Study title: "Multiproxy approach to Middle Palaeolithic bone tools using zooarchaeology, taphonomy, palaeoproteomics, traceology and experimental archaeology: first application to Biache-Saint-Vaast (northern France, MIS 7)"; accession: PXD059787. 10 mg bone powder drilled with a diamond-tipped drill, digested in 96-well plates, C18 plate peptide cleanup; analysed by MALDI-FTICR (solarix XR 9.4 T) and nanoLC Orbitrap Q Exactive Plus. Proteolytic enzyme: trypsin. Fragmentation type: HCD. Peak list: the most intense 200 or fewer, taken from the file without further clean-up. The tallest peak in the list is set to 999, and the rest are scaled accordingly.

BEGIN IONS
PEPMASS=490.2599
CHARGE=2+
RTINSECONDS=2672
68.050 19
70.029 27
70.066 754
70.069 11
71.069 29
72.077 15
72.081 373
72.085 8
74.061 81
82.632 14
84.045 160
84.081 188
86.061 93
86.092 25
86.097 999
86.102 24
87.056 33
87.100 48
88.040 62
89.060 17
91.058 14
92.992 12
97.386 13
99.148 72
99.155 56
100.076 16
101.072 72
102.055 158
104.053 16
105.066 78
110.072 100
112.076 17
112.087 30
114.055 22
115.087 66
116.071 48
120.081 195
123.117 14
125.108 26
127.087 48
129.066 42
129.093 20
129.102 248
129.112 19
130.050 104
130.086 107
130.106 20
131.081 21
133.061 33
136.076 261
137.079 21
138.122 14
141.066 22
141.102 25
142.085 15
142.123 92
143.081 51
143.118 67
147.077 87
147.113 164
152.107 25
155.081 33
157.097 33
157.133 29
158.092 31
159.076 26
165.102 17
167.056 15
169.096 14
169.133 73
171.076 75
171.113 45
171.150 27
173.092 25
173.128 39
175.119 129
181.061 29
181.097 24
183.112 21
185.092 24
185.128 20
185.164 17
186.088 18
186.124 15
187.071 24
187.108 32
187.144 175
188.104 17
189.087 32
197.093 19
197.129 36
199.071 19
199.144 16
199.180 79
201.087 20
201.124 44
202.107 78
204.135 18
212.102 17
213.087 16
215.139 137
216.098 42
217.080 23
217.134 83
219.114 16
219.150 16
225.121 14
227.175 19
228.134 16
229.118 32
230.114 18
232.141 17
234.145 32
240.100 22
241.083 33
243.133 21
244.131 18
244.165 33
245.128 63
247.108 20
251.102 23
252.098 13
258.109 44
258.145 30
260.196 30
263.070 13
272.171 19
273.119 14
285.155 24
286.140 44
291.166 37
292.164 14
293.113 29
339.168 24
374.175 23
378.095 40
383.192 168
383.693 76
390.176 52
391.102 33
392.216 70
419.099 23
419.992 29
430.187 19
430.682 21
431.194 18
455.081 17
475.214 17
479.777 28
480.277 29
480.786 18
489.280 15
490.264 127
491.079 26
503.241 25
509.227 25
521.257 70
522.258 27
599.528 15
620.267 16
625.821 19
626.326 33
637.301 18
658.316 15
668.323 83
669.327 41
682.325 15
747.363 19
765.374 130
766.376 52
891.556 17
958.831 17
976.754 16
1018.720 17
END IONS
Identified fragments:
86.097: imm. L/I
70.066: imm. P
129.102: y1-H2O
120.081: imm. F
84.081: imm. K-NH3
187.144: a2
383.192: y7++
147.113: y1
84.045: imm. E-H2O
102.055: imm. E
215.139: b2
765.374: y7
130.086: y1-NH3
668.323: y6
74.061: imm. T
383.693: y7++ isotope
392.216: y4
521.257: y5
766.376: y7 isotope
87.100: imm. L/I isotope
669.327: y6 isotope
291.166: y3
197.129: b2-H2O
234.145: y2
71.069: imm. P isotope
522.258: y5 isotope
503.241: y5-H2O
747.363: y7-H2O
Proposed peptide: LTPFETGSK
Estimated confidence: confident
Molecular formula: C44H70N10O15
Calculated monoisotopic mass: 978.5022 Da
Precursor error: +3.1 ppm
Explained intensity: 45%
Bonds covered: 7 of 8
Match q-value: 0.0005